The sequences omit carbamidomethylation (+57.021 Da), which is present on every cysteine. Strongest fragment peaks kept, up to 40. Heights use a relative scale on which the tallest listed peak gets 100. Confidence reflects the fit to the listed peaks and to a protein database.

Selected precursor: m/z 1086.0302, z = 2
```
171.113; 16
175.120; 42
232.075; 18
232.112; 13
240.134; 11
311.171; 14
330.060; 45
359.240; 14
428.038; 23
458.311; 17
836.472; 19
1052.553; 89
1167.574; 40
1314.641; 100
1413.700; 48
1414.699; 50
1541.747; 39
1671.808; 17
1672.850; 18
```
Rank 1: GIACVEQVFDSETNYVLAR - 0.99
Modifications: only the fixed ones
Calculated monoisotopic mass: 2170.0365 Da
Intensity explained: 78%
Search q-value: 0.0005
Protein: Histidinol-phosphate aminotransferase (hisC, A6TBC4)
Taxon: Klebsiella pneumoniae
Observed mass: 2170.046 Da
Residues the ladder does not order: G1-I2, A3-E6, S11-E12, T13-Y15, L17-A18
Annotated peaks: b2 (171.113) | y1 (175.120) | AC internal (232.075) | y3 (359.240) | y4 (458.311) | y7 (836.472) | y9 (1052.553) | y10 (1167.574) | y11 (1314.641) | y12 (1413.700) | y12 M+1 (1414.699) | y13 (1541.747)

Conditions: The sample was taken from Klebsiella pneumoniae. Conditions of this sample: extract: phosphopeptide enrichment. The proteins were cleaved with trypsin. The instrument in this experiment was TripleTOF 5600.